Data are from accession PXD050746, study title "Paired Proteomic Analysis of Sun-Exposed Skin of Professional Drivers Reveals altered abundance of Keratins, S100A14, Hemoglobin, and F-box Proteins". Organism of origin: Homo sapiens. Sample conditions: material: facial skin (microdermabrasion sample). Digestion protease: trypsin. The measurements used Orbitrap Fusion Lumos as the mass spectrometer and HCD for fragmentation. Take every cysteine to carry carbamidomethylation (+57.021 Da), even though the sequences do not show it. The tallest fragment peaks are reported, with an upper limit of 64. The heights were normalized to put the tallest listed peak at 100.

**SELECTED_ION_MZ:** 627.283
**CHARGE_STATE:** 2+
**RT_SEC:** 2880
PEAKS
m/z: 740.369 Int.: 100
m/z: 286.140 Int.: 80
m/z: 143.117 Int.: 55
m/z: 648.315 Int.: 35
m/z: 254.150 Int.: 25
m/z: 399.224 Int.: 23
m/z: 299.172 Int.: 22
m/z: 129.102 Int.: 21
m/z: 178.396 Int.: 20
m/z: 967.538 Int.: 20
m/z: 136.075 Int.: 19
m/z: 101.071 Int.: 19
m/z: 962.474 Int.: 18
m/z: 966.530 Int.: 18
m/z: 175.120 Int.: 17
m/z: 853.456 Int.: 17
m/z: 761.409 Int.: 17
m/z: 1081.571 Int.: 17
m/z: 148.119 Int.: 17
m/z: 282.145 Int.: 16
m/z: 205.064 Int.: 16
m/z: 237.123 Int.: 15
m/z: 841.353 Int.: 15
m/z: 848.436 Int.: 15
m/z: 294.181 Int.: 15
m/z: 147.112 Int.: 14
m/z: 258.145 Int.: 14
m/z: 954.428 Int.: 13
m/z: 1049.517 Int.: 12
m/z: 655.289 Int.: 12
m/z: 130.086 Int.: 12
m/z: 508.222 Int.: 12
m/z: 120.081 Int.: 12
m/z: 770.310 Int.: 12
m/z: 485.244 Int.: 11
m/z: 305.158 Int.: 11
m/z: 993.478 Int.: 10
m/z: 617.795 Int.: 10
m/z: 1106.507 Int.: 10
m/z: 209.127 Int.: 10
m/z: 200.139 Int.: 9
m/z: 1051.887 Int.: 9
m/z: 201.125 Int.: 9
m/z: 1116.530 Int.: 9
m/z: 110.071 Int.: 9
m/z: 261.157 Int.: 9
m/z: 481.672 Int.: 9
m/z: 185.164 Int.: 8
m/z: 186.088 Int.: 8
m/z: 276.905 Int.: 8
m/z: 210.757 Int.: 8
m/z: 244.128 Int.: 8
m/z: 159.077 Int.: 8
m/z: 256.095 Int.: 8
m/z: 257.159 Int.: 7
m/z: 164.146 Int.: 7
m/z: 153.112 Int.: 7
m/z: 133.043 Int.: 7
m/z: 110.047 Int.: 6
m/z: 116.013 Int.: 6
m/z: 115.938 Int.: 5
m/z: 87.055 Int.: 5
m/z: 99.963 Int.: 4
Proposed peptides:
1) M[+15.9949]GSNSIYYFR | 0.99
PTMs: oxidation on M1
Calculated monoisotopic mass: 1252.5547 Da
Share of listed intensity explained: 20%
Bonds covered: 8 of 9
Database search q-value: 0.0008
Protein: Cystatin-M (CST6, Q15828)
Residues: 61-70
Taxon: Homo sapiens
Precursor neutral mass: 1252.551 Da
Peptide ends: one end was not made by the enzyme
Stretches of unproven order: Y8-F9
Fragment ions:
y1	175.120
y3	485.244
y4	648.315
y5	761.409
y6	848.436
y7	962.474
y8	1049.517
y9	1106.507
b2	205.064
y2-NH3	305.158
imm(N)	87.055
imm(F)	120.081
imm(Y)	136.075